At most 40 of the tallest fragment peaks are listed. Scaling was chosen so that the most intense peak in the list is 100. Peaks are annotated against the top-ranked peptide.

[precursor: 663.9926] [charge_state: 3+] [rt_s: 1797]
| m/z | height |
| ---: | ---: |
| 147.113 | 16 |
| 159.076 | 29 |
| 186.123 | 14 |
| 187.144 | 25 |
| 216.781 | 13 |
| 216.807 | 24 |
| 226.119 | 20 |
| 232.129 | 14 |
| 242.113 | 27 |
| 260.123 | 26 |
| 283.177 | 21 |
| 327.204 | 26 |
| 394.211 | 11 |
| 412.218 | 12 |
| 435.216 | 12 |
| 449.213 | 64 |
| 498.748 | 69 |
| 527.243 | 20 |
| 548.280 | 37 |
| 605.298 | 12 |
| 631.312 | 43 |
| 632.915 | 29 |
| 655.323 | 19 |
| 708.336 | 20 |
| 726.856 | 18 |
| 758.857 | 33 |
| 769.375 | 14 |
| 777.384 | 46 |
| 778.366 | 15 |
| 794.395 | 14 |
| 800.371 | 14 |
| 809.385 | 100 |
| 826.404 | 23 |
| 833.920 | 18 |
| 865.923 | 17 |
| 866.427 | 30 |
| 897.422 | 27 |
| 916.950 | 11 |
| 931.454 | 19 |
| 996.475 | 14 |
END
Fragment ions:
- 147.113: y1
- 159.076: b2
- 232.129: a3
- 242.113: b3-H2O
- 260.123: b3
- 708.336: y11++
- 726.856: y12-CH4SO++
- 758.857: y12++
- 777.384: y6-NH3
- 794.395: y6
- 800.371: y13-H2O++
- 809.385: y13++
- 833.920: y14-CH4SO++
- 865.923: y14++
- 866.427: y14++ isotope
- 931.454: y7
Interpretation: TGTITTFEHAHNMRVM(+15.99)K (tentative, 60%); TGTITTFEHAHNM(+15.99)RVMK (speculative, 35%)
Same sequence; the site is what is uncertain.
Protein: Elongation factor 2 (Eef2, P58252)
Residues: 482-498
Protein's organism: Mus musculus
Precursor neutral mass: 1988.956 Da

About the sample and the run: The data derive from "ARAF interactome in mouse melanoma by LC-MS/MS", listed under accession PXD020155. Sample from Mus musculus. Sample conditions: strain: NRAS-mutated mouse melanoma cells; material: cultured melanoma cells; medium: HAM F-12 with 10% fetal bovine serum; extract: anti-ARAF immunoprecipitation, on-bead tryptic digest. Peptides were generated by digestion with trypsin. Measured on Q Exactive HF-X (HCD).